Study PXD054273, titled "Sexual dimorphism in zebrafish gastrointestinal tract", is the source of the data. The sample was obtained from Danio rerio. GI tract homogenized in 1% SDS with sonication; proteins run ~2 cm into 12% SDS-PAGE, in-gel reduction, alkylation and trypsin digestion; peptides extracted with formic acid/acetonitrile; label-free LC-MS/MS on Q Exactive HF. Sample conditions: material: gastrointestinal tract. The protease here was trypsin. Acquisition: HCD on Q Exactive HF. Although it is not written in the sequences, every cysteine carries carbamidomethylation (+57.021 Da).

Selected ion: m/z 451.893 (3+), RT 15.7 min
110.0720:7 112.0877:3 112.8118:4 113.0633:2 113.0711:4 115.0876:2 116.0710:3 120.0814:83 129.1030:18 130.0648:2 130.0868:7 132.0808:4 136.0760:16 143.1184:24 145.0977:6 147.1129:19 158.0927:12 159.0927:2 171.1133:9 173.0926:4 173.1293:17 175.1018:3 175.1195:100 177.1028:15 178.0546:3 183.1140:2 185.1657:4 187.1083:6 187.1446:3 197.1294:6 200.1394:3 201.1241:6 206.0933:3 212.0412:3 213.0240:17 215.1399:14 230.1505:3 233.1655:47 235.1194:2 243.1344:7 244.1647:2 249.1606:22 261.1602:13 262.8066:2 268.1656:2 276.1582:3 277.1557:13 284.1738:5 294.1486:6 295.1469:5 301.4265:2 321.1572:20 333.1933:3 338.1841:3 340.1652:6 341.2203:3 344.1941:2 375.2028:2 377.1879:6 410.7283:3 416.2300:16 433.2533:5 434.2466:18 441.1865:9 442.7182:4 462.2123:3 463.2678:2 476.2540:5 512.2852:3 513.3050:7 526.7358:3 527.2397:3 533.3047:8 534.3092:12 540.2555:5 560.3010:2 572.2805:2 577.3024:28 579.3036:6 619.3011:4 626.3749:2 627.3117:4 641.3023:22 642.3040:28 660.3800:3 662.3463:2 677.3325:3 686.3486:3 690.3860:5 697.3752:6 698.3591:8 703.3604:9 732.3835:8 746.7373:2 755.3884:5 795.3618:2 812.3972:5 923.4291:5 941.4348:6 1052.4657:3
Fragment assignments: 147.1129 (y1), 284.1738 (y2), 512.2852 (y4), 627.3117 (y5), 698.3591 (y6), 812.3972 (y7), 941.4348 (y8), 171.1133 (b2), 129.1030 (y1-H2O), 130.0868 (y1-NH3), 795.3618 (y7-NH3), 923.4291 (y8-H2O), 462.2123 (y8-H2O++), 1052.4657 (y9-H2O), 526.7358 (y9-H2O++), 143.1184 (a2), 110.0720 (imm. H), 527.2397 (y9-H2O++ 13C)
Ranked matches: {"AVLEENADDLHK": "high, 90%"}
Calculated mass: 1352.6572 Da; Intensity explained: 15%; Bond coverage: 8 of 11; From protein: Lysoplasmalogenase isoform X1 (tmem86b, A0AC58IZM4); Precursor neutral mass: 1352.657 Da; Order taken from the database: A1-V2, L3-E4, D9-L10